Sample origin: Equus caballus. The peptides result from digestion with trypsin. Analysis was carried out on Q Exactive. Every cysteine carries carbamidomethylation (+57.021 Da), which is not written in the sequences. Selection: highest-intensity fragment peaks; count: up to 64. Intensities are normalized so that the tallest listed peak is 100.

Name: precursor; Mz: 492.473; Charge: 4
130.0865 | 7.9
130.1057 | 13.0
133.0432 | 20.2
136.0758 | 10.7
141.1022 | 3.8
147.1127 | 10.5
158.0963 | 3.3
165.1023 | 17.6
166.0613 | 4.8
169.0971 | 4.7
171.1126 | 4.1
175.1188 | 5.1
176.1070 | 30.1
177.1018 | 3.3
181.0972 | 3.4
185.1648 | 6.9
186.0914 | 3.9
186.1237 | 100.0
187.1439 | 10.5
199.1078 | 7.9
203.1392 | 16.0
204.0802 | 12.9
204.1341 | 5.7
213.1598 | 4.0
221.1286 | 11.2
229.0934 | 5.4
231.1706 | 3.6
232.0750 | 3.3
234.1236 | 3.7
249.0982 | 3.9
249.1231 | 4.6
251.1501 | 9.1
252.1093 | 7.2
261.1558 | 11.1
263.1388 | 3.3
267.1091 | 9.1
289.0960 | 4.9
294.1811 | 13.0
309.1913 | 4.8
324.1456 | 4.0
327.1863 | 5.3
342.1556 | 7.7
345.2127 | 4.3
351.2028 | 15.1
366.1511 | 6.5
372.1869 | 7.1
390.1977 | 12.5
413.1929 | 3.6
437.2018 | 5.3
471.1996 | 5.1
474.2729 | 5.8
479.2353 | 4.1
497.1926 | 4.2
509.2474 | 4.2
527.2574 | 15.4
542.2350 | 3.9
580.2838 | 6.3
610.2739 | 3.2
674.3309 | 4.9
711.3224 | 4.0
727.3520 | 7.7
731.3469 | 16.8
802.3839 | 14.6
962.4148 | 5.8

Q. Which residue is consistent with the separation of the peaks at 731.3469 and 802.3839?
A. The gap amounts to 71.0370; the matching residue is alanine (A) at residue mass 71.0371.

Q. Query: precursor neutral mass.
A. It comes to 1965.863 Da, via (m/z − 1.00728) × 4.

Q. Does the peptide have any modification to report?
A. No, nothing to report.

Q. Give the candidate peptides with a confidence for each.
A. FTIHNNMFCAGFHEGGK
Estimated probability: 99%

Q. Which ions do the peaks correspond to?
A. y(1)-NH3 (130.0865), immonium C(cam) (133.0432), y(1) (147.1127), y(2)-H2O (186.1237), y(2) (204.1341), a(2) (221.1286), b(2) (249.1231), y(3) (261.1558), int. CAG (289.0960), int. GFH (342.1556), int. HNN (366.1511), y(4)-H2O (372.1869), y(4) (390.1977), int. AGFH (413.1929), int. GFHE (471.1996), int. IHNN (479.2353), int. HNNM (497.1926), y(5)-H2O (509.2474), y(5) (527.2574), y(6) (674.3309), b(6) (727.3520), y(7) (731.3469), y(8) (802.3839), y(9) (962.4148)

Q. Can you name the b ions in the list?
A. b2 and b6.

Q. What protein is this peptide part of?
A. Coagulation factor IX (F9, F6RFT9), residues 384 to 400.

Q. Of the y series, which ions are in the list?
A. y1, y2, y3, y4, y5, y6, y7, y8 and y9.